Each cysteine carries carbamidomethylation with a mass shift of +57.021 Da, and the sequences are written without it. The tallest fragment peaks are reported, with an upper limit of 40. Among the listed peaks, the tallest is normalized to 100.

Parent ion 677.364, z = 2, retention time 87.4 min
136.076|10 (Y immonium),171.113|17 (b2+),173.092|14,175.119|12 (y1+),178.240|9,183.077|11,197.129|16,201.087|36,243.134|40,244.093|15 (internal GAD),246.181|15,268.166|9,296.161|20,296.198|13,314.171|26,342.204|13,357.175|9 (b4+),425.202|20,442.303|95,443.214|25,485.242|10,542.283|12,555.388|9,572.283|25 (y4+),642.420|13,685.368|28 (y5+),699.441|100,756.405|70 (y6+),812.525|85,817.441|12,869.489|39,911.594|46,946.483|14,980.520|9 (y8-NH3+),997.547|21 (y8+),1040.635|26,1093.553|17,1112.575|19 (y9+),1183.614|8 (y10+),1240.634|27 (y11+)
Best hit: IGADQLALSFYR - 0.99
Backbone bonds with an ion: 8 of 11; Observed mass: 1352.713 Da; Order taken from the database: Q5-L6, S9-Y11
Probable co-eluting peptide: EALEVLGSLPVVK [z=2] - b2+ at 201.087 | y2+ at 246.181 | b3+ at 314.171 | y4+ at 442.303 | b4+ at 443.214 | b5+ at 542.283 | y5+ at 555.388 | y6+ at 642.420 | y7+ at 699.441 | y8+ at 812.525 | y9+ at 911.594 | y10+ at 1040.635

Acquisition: Organism of origin: Moorella thermoacetica ATCC 39073. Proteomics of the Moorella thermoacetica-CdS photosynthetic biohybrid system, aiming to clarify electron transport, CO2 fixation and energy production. The peptides result from digestion with trypsin. The spectra come from Orbitrap Fusion Lumos, and fragmentation was by HCD.